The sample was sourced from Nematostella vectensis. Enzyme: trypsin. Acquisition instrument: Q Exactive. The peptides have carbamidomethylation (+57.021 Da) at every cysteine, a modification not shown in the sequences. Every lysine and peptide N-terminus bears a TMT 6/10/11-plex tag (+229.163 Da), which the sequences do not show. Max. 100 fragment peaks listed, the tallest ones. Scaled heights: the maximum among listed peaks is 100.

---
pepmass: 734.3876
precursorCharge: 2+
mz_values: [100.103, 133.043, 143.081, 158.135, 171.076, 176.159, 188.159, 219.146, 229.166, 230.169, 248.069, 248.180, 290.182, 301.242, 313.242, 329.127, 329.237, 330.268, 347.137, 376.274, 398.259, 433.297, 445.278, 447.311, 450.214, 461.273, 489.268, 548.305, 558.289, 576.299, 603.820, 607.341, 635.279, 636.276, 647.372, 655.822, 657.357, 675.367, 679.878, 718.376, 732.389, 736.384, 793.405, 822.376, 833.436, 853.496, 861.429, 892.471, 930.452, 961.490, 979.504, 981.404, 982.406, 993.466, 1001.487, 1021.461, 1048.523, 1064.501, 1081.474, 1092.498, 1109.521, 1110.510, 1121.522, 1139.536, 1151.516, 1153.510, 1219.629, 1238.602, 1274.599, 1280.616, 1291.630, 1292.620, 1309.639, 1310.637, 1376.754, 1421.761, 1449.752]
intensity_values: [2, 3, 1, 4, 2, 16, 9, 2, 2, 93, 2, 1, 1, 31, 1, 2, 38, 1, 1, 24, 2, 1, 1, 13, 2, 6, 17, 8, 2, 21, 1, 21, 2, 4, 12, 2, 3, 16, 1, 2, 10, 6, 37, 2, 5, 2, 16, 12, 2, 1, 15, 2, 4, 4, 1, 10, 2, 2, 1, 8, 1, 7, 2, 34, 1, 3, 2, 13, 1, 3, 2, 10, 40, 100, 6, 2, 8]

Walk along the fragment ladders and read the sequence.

At charge 2+, a precursor m/z of 734.3876 gives a neutral mass of 1466.761 Da.

y-ion ladder, read starting at the C-terminus, from H2O plus a proton (19.018):
y1 376.274: +357.256 = K(+229.16)
y2 447.311: +71.037 = A
y3 607.341: +160.030 = C(+57.02)
y4 736.384: +129.043 = E
y5 793.405: +57.021 = G
y6 892.471: +99.066 = V
y7 979.504: +87.033 = S
y8 1139.536: +160.032 = C(+57.02)
Beyond the last y ion, up to the whole peptide (MH+): 328.23 = V with the terminal +229.16

b series read N-terminus first; origin at a proton (1.007):
b1 329.237: +328.230 = V with the terminal +229.16
b2 489.268: +160.031 = C(+57.02)
b3 576.299: +87.031 = S
b4 675.367: +99.068 = V
b5 732.389: +57.022 = G
b6 861.429: +129.040 = E
b7 1021.461: +160.032 = C(+57.02)
b8 1092.498: +71.037 = A
Taking water and the last b ion from MH+ leaves 357.26 = K(+229.16)

VCSVGECAK matches; calculated mass 1466.763 Da.

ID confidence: 99%
Peak annotations: y1 376.274, y2 447.311, y3 607.341, y4 736.384, y5 793.405, y6 892.471, y7 979.504, y8 1139.536, b1 329.237, b2 489.268, b3 576.299, b4 675.367, b5 732.389, b6 861.429, b7 1021.461, b8 1092.498, y4-H2O 718.376, y7-H2O 961.490, y8-H2O 1121.522, b3-H2O 558.289, b4-H2O 657.357, a1 301.242, a2 461.273, a3 548.305, a4 647.372, a6 833.436, a7 993.466, a8 1064.501, int CS 248.069, int CSV-H2O 329.127, int CSV 347.137, immonium C(cam) 133.043, whole tag 230.169